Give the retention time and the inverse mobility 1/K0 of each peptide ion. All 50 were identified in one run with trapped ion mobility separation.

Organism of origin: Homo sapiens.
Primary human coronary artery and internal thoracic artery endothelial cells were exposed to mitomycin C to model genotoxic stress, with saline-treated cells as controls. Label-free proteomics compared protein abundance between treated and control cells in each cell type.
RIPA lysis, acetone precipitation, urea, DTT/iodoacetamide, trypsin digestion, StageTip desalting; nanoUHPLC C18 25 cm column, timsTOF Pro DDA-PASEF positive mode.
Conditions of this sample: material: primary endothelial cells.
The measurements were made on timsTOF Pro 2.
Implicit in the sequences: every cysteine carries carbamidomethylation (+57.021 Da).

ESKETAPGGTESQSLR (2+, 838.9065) RT 8.5 min; 1/K0 = 1.044
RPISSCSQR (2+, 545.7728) RT 5.3 min; 1/K0 = 0.868
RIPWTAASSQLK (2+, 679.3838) RT 24.1 min; 1/K0 = 0.990
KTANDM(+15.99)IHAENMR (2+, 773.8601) RT 7.8 min; 1/K0 = 1.014
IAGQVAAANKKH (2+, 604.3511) RT 6.0 min; 1/K0 = 0.951
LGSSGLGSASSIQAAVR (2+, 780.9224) RT 28.7 min; 1/K0 = 1.052
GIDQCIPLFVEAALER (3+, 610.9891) RT 61.2 min; 1/K0 = 0.886
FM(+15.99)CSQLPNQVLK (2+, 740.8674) RT 28.9 min; 1/K0 = 1.014
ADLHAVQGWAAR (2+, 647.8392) RT 21.9 min; 1/K0 = 0.969
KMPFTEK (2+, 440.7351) RT 12.2 min; 1/K0 = 0.796
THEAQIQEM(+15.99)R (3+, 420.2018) RT 6.6 min; 1/K0 = 0.719
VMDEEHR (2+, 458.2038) RT 10.4 min; 1/K0 = 0.794
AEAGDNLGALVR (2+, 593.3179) RT 26.8 min; 1/K0 = 0.898
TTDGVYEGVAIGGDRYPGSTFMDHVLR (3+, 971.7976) RT 49.0 min; 1/K0 = 1.078
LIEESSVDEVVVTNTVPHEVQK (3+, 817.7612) RT 36.1 min; 1/K0 = 1.081
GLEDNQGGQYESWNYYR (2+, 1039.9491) RT 30.2 min; 1/K0 = 1.144
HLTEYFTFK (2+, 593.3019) RT 31.9 min; 1/K0 = 0.912
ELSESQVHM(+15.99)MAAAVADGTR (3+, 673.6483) RT 22.5 min; 1/K0 = 0.905
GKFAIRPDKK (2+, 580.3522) RT 7.6 min; 1/K0 = 0.904
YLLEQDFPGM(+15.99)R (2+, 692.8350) RT 34.9 min; 1/K0 = 0.957
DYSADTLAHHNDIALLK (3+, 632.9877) RT 32.0 min; 1/K0 = 0.876
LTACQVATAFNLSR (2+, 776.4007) RT 44.4 min; 1/K0 = 1.026
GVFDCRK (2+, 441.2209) RT 9.4 min; 1/K0 = 0.798
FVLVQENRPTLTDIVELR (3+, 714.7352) RT 52.9 min; 1/K0 = 0.924
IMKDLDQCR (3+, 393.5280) RT 10.3 min; 1/K0 = 0.743
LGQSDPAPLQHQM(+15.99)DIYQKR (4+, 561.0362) RT 17.0 min; 1/K0 = 0.844
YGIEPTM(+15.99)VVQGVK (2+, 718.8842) RT 31.5 min; 1/K0 = 1.000
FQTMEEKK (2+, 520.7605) RT 7.7 min; 1/K0 = 0.859
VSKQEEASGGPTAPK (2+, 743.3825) RT 6.7 min; 1/K0 = 0.998
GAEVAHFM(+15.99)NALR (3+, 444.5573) RT 19.7 min; 1/K0 = 0.746
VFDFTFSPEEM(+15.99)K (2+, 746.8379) RT 45.4 min; 1/K0 = 1.018
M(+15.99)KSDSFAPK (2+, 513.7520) RT 7.5 min; 1/K0 = 0.878
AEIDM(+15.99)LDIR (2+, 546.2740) RT 27.2 min; 1/K0 = 0.893
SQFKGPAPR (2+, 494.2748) RT 8.1 min; 1/K0 = 0.827
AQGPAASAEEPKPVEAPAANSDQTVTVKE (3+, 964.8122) RT 20.9 min; 1/K0 = 1.056
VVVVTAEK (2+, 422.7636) RT 12.2 min; 1/K0 = 0.772
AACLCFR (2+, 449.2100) RT 19.1 min; 1/K0 = 0.803
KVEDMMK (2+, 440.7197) RT 9.0 min; 1/K0 = 0.807
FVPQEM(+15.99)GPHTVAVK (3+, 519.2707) RT 16.0 min; 1/K0 = 0.843
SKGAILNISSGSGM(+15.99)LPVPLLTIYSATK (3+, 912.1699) RT 60.0 min; 1/K0 = 0.992
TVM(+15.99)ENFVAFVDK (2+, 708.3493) RT 41.0 min; 1/K0 = 0.989
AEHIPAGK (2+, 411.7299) RT 6.6 min; 1/K0 = 0.815
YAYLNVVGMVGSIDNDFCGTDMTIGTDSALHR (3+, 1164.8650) RT 60.8 min; 1/K0 = 1.144
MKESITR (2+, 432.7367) RT 7.1 min; 1/K0 = 0.792
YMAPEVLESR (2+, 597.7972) RT 26.8 min; 1/K0 = 0.913
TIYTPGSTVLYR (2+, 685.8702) RT 31.9 min; 1/K0 = 0.979
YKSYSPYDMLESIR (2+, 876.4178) RT 45.7 min; 1/K0 = 1.089
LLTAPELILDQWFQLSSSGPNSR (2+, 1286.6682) RT 63.9 min; 1/K0 = 1.343
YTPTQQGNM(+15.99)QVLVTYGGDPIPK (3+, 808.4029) RT 35.9 min; 1/K0 = 1.041
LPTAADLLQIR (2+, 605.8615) RT 51.0 min; 1/K0 = 0.907